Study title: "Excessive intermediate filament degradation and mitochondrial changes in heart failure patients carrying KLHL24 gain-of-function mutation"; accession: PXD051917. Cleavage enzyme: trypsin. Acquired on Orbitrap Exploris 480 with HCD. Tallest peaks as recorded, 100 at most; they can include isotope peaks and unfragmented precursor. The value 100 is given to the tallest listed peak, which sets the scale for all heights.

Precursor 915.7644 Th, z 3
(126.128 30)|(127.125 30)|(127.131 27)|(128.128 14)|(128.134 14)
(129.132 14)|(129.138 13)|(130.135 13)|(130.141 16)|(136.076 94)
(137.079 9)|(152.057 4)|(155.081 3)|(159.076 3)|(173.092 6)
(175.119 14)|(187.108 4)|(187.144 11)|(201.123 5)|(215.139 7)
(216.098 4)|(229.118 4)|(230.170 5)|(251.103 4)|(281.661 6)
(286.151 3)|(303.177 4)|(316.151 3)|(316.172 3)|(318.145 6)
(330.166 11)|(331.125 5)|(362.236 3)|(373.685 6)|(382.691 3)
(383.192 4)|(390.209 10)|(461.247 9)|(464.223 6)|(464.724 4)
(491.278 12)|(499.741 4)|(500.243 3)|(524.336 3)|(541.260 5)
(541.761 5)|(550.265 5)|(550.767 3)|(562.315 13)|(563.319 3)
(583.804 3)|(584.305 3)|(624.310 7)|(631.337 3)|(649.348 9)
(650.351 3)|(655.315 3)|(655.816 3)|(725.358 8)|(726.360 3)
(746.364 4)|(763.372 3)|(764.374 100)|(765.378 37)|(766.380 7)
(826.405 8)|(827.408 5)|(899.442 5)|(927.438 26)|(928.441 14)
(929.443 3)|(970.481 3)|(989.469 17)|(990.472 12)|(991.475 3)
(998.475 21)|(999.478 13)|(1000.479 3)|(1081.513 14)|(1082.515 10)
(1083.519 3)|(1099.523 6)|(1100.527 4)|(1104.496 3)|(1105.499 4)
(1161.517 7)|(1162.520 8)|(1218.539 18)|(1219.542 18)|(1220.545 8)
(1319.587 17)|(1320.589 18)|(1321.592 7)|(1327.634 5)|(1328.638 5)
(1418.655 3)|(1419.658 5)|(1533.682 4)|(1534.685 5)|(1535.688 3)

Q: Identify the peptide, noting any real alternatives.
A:
1. [TMTpro]-GEASDYATLDVTGGDYTTYASQR (prob. 99%)

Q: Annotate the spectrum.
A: 764.37 -> b5, 136.08 -> immonium Y, 765.38 -> b5 iso1, 126.13 -> reporter, 127.13 -> reporter, 127.13 -> reporter, 927.44 -> b6, 998.48 -> b7, 1320.59 -> y12 iso1, 1218.54 -> y11, 1219.54 -> y11 iso1, 1319.59 -> y12, 989.47 -> y8, 130.14 -> reporter, 175.12 -> y1, 128.13 -> reporter, 128.13 -> reporter, 129.13 -> reporter, 1081.51 -> b8-H2O, 928.44 -> b6 iso1, 129.14 -> reporter, 130.14 -> reporter, 999.48 -> b7 iso1, 562.32 -> b3, 491.28 -> b2, 990.47 -> y8 iso1, 330.17 -> int(TLD), 187.14 -> int(TL-CO), 1082.52 -> b8-H2O iso1, 390.21 -> y3, 461.25 -> y4, 137.08 -> immonium Y iso1, 649.35 -> b4, 1162.52 -> y10 iso1, 826.41 -> y7, 1220.55 -> y11 iso2, 725.36 -> y6, 1161.52 -> y10, 1321.59 -> y12 iso2, 624.31 -> y5, 215.14 -> int(TL), 766.38 -> b5 iso2, 1099.52 -> b8, 173.09 -> int(AT), 1328.64 -> b10 iso1, 1534.69 -> y14 iso1, 1327.63 -> b10, 331.13 -> int(TGGD), 827.41 -> y7 iso1, 1419.66 -> y13 iso1, 899.44 -> a6, 201.12 -> int(VT), 746.36 -> b5-H2O, 1100.53 -> b8 iso1, 1533.68 -> y14, 229.12 -> int(LD), 303.18 -> y2, 216.10 -> int(SQ), 1105.50 -> y9 iso1, 1104.50 -> y9, 991.48 -> y8 iso2, 726.36 -> y6 iso1, 929.44 -> b6 iso2, 1083.52 -> b8-H2O iso2, 563.32 -> b3 iso1, 1418.66 -> y13, 970.48 -> a7, 1000.48 -> b7 iso2, 155.08 -> int(AT-H2O), 362.24 -> b1, 316.15 -> int(DVT), 631.34 -> b4-H2O, 286.15 -> y2-NH3, 1535.69 -> y14 iso2, 650.35 -> b4 iso1, 159.08 -> int(AS)

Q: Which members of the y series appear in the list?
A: y1, y2, y3, y4, y5, y6, y7, y8, y9, y10, y11, y12, y13 and y14.

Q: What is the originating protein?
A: Titin (TTN, Q8WZ42), residues 33380 to 33402.